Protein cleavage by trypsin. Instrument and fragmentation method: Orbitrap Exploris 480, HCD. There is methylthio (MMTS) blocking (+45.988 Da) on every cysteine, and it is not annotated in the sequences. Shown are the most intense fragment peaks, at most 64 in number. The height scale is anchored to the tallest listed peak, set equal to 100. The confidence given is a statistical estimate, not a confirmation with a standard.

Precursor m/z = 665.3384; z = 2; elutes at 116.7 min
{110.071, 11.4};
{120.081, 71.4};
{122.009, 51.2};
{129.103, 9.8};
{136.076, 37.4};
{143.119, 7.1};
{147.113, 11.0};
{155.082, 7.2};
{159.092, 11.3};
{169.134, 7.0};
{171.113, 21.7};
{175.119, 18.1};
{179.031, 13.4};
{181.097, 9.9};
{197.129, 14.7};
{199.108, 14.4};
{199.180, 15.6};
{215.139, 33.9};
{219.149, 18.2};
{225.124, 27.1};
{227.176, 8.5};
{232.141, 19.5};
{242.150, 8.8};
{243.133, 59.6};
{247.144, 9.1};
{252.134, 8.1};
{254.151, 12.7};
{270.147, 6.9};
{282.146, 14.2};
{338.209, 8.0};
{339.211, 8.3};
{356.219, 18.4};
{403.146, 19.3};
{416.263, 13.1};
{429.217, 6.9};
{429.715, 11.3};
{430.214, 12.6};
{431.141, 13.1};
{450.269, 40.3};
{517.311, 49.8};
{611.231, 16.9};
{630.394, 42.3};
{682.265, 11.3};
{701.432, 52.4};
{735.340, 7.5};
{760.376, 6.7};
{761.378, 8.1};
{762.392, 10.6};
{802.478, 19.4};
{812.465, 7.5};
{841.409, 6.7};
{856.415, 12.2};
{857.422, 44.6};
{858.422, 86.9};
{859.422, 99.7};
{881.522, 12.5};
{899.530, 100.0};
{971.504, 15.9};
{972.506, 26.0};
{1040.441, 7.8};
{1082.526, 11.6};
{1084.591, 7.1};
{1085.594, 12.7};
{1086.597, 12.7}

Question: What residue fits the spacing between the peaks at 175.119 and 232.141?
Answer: The gap comes to 57.022. The residue that fits is glycine (G), residue mass 57.021.

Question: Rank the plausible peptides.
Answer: (pyro)-QLGCPTAITAIGR
Confidence in the match: firm, 99%

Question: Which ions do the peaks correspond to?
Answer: 175.119: y1 | 232.141: y2 | 416.263: y4 | 517.311: y5 | 630.394: y6 | 701.432: y7 | 802.478: y8 | 899.530: y9 | 450.269: y9++ | 225.124: b2 | 282.146: b3 | 431.141: b4 | 881.522: y9-H2O | 611.231: b6-H2O | 682.265: b7-H2O | 197.129: a2 | 254.151: a3 | 403.146: a4 | 242.150: int. AIG | 252.134: int. PTA-H2O | 270.147: int. PTA

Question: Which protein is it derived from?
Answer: Scavenger receptor cysteine-rich type 1 protein M130 (Cd163, A0A0G2JVY2), residues 305 to 317.

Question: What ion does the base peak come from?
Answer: The ion y9 accounts for m/z 899.530: the last 9 residues (PTAITAIGR), charge 1+.